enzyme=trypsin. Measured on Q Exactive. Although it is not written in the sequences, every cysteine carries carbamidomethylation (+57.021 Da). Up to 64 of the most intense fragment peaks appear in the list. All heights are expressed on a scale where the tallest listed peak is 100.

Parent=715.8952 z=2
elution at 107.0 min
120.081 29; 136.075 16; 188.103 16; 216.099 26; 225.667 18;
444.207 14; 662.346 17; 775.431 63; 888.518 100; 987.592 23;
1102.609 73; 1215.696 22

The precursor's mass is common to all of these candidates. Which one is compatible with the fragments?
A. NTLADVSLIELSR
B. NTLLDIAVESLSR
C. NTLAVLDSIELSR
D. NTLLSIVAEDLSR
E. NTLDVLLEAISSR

E.

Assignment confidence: 99%
Peak labels: 662.346 y6 | 775.431 y7 | 888.518 y8 | 987.592 y9 | 1102.609 y10 | 1215.696 y11 | 216.099 b2 | 444.207 b4 | 188.103 a2